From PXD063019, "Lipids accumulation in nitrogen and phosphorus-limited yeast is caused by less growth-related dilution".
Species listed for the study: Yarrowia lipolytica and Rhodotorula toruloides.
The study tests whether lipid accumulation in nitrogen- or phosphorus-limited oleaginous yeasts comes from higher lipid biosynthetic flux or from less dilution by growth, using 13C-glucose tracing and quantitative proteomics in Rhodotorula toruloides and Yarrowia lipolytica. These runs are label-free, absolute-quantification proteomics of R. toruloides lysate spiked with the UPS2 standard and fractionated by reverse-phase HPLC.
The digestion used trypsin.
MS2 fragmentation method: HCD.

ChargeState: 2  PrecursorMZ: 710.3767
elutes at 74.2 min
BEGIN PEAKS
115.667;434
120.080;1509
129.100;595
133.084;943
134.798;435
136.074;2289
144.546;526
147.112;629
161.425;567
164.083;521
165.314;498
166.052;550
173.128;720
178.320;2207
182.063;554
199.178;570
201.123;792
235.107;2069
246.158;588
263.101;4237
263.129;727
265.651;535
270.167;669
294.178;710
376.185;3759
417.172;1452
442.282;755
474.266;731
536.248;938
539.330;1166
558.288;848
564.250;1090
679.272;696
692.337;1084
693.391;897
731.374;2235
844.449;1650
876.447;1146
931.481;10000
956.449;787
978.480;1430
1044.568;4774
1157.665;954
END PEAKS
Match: DFLISLEQQAQK (99%)
Modifications: none
Chemical formula: C63H102N16O21
Monoisotopic mass: 1418.7405 Da
Precursor error: -1.2 ppm
Share of listed intensity explained: 59%
Backbone bonds with an ion: 7 of 11
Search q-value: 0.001
Residues the ladder does not order: D1-F2, E7-Q8, Q9-Q11
Fragment ions:
imm(F) 120.080
y1-H2O 129.100
y1 147.112
IS-CO internal 173.128
IS internal 201.123
a2 235.107
b2 263.101
b3 376.185
y4 474.266
b5-H2O 558.288
y6 731.374
y7 844.449
y8 931.481
y9 1044.568
y10 1157.665